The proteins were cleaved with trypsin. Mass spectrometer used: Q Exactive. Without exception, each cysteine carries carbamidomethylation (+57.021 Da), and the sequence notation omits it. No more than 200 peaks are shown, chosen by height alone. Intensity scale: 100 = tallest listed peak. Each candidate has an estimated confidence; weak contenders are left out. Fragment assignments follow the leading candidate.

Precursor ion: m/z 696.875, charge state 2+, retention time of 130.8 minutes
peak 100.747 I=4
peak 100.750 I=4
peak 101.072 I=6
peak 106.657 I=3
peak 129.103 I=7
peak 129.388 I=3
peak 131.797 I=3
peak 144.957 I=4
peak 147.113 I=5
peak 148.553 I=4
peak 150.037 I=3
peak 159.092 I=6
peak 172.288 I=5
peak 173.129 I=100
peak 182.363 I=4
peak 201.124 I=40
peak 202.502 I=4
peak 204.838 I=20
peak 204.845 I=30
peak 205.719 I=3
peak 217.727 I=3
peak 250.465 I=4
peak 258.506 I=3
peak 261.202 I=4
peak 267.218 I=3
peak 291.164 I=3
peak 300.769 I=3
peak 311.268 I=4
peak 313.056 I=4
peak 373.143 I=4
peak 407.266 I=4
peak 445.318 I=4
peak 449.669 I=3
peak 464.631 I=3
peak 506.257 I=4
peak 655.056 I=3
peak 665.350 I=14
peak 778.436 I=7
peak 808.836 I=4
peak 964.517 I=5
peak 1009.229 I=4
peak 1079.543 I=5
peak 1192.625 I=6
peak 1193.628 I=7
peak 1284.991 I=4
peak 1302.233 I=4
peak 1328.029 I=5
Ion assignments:
ion	m/z
a(2)+	173.129
b(2)+	201.124
y(5)+	665.350
y(1)-H2O+	129.103
y(9)+ isotope	1193.628
y(6)+	778.436
imm W	159.092
y(9)+	1192.625
y(8)+	1079.543
y(7)+	964.517
y(1)+	147.113
y(3)+	407.266
Proposed peptide: TVLDWIEEFLK
Posterior probability: 99%
Explained intensity: 54%; Bond coverage: 7 of 10; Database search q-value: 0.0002